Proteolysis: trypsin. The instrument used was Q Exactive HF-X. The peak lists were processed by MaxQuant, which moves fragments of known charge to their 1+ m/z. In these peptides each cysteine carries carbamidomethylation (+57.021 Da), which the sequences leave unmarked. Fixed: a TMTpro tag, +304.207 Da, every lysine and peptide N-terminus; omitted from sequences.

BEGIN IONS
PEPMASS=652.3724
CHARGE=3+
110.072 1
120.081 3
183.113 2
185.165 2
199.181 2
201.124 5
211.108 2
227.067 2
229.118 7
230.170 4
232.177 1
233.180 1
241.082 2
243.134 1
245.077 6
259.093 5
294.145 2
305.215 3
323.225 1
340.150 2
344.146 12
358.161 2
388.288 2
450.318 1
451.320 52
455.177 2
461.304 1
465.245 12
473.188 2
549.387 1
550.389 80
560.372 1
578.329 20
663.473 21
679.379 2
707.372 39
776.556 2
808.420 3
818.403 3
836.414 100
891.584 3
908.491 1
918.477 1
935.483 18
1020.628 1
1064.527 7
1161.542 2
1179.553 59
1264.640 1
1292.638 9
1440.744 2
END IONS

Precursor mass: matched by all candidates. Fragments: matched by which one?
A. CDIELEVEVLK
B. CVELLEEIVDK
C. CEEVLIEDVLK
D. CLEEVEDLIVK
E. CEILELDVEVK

CLEEVEDLIVK, option D. Matched b and y ions by option: 8 for A, 2 for B, 6 for C, 14 for D and 4 for E.

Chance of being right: 99%
Interpreted peaks:
- 836.414: b4
- 550.389: y2
- 1179.553: b7
- 451.320: y1
- 707.372: b3
- 663.473: y3
- 578.329: b2
- 935.483: b5
- 465.245: b1
- 344.146: internal VED
- 1292.638: b8
- 1064.527: b6
- 229.118: internal EV
- 245.077: internal ED
- 259.093: internal EE
- 201.124: internal EV-CO
- 305.215: whole tag
- 808.420: a4
- 818.403: b4-H2O
- 891.584: y5
- 776.556: y4
- 227.067: internal ED-H2O
- 340.150: internal EEV-H2O
- 358.161: internal EEV
- 211.108: internal EV-H2O
- 473.188: internal EVED
- 241.082: internal EE-H2O
- 679.379: a3
- 1161.542: b7-H2O
- 1264.640: a8
- 1020.628: y6
- 243.134: internal LE